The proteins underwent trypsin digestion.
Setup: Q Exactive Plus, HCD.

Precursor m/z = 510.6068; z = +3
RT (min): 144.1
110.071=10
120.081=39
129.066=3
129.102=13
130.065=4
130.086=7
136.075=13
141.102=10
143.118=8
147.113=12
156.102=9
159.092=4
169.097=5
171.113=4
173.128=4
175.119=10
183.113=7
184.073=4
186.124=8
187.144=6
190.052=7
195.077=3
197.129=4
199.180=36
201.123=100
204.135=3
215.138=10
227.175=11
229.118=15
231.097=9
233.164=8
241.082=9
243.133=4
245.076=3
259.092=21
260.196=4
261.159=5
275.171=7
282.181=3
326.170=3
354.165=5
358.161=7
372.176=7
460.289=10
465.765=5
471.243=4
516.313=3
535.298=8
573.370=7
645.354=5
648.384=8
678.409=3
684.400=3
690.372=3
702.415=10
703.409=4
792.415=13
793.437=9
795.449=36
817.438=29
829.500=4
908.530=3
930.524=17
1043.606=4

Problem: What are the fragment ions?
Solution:
147.11 y1
204.14 y2
275.17 y3
460.29 y4
573.37 y5
702.42 y6
817.44 y7
930.52 y8
465.77 y8^2
1043.61 y9
229.12 b2
358.16 b3
129.10 y1-H2O
130.09 y1-NH3
186.12 y2-H2O
684.40 y6-H2O
201.12 a2
354.17 int(IEE-H2O)
372.18 int(IEE)
471.24 int(EIID)

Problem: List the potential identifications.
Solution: DIEEIIDELK[+57.0215]AGK (prob. 90%)

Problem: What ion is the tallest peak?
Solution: The identity of the m/z 201.123 peak is a2: the first 2 residues (DI), charge 1+, minus CO.

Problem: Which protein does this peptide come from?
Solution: NADH dehydrogenase [ubiquinone] flavoprotein 2, mitochondrial (Ndufv2, Q9D6J6), residues 199 to 211.